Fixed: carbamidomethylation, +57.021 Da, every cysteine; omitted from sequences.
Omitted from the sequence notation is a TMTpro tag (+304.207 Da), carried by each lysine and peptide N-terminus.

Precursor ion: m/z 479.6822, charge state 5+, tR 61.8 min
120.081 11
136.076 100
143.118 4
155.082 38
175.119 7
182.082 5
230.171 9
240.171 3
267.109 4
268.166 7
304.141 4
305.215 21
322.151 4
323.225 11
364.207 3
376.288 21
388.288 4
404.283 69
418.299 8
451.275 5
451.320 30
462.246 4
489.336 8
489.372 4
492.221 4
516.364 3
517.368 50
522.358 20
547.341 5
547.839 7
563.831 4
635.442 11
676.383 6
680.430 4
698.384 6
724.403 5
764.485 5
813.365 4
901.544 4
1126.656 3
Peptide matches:
1) VIYPGLPSHPQHELAK	99%
PTMs: only the fixed ones
Formula: C99[13C]14H178N24[15N]4O28
Precursor error: +1.2 ppm
Explained intensity: 80%
Bonds covered: 10 of 15
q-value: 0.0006
Observed mass: 2393.375 Da
Stretches of unproven order: P4-L6, P7-H9, P10-Q11
Marked peaks:
120.081 11 unassigned
136.076 100 imm(Y)
143.118 4 unassigned
155.082 38 internal PG
175.119 7 unassigned
182.082 5 unassigned
230.171 9 unassigned
240.171 3 unassigned
267.109 4 internal HE
268.166 7 internal PGL
304.141 4 internal PSH-H2O
305.215 21 tag ion
322.151 4 internal PSH
323.225 11 unassigned
364.207 3 unassigned
376.288 21 a1+
388.288 4 unassigned
404.283 69 b1+
418.299 8 unassigned
451.275 5 y5++
451.320 30 y1+
462.246 4 unassigned
489.336 8 unassigned
489.372 4 a2+
492.221 4 internal PQHE
516.364 3 unassigned
517.368 50 b2+
522.358 20 y2+
547.341 5 unassigned
547.839 7 unassigned
563.831 4 y7++
635.442 11 y3+
676.383 6 unassigned
680.430 4 b3+
698.384 6 unassigned
724.403 5 y10++
764.485 5 y4+
813.365 4 unassigned
901.544 4 y5+
1126.656 3 y7+

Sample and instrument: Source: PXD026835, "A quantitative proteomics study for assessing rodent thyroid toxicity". The biological material was derived from Rattus norvegicus. Sample details: strain: Wistar (RjHan:WI), male; material: liver; fraction: 1. Cleavage enzyme: trypsin. The spectra come from Q Exactive HF, and fragmentation was by HCD.